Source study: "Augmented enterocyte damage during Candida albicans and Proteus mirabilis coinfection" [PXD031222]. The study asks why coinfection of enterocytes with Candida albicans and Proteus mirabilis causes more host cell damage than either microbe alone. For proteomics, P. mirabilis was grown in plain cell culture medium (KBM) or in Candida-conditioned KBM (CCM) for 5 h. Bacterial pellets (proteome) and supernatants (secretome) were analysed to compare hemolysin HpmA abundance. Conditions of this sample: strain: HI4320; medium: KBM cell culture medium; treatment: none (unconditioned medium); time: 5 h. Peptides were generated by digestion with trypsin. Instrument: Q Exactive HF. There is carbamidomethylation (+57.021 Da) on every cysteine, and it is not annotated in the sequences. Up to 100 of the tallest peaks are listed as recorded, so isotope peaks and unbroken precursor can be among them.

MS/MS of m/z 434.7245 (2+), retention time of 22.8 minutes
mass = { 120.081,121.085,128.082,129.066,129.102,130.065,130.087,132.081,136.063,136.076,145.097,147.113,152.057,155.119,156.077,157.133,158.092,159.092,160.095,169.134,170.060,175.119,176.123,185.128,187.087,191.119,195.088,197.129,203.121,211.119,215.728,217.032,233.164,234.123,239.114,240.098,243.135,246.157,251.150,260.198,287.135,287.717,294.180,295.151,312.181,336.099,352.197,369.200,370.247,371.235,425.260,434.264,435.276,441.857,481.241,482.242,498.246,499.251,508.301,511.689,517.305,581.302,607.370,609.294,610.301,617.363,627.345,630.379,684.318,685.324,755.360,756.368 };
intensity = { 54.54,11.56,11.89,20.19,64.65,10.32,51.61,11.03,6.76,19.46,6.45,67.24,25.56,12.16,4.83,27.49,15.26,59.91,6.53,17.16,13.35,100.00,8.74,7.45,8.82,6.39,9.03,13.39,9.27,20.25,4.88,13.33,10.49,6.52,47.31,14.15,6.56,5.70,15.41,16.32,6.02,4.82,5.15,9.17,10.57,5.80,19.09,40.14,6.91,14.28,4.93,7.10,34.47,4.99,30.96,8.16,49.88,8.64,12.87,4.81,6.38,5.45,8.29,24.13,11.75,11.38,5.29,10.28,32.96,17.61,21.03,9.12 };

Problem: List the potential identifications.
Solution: LAWEGHR (prob. 99%)

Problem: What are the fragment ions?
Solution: 175.119 y1, 312.181 y2, 369.200 y3, 498.246 y4, 684.318 y5, 755.360 y6, 185.128 b2, 158.092 y1-NH3, 295.151 y2-NH3, 157.133 a2, 159.092 W immonium, 160.095 W immonium 13C, 176.123 y1 13C, 499.251 y4 13C, 685.324 y5 13C, 756.368 y6 13C

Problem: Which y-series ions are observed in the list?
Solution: y1, y2, y3, y4, y5 and y6.

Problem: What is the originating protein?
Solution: Agmatinase (speB, B4F1A3, Proteus mirabilis), residues 68 to 74.